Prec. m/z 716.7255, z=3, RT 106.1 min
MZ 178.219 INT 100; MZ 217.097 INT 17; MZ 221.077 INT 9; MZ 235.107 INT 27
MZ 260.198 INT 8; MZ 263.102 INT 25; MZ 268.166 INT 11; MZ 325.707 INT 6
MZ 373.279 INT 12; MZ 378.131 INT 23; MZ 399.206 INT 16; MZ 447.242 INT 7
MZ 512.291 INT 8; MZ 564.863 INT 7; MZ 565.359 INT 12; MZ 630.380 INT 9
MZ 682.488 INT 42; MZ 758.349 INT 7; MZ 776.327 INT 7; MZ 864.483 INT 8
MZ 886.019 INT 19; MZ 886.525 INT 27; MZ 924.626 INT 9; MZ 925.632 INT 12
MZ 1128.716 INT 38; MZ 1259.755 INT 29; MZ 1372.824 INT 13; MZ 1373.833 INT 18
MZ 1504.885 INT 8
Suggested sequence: FDDPGLMLMGFK[GG]PLVLLK - 0.99
Modifications: a diglycine remnant of ubiquitin on K12 | Chemical formula: C101H162N22O25S2 | Monoisotopic mass: 2147.1523 Da | Mass error: +1.1 ppm | Explained intensity: 65% | Bond coverage: 9 of 17 | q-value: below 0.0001 | Measured neutral mass: 2147.155 Da | Residues the ladder does not order: F1-D2, P4-M7, G10-F11, P13-V15, L17-K18
Peak annotations:
y2	260.198
y3	373.279
y6	682.488
y7	924.626
y9	1128.716
y9++	564.863
y10	1259.755
y10++	630.380
y11	1372.824
y15++	886.019
b2	263.102
b3	378.131
b7	776.327
a2	235.107
PGL internal	268.166
PGLM internal	399.206
PGLML internal	512.291
y15++ 13C	886.525
y11 13C	1373.833

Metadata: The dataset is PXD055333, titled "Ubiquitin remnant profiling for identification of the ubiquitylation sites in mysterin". The sample is from Homo sapiens. Conditions of this sample: strain: HEK293T; material: cells; genotype: mysterin RING finger mutant (H4014N) overexpression; extract: K-ε-GG ubiquitin remnant peptide enrichment. Proteins were proteolysed with trypsin. Peptides were fragmented with HCD and the spectra were recorded on Orbitrap Fusion Lumos.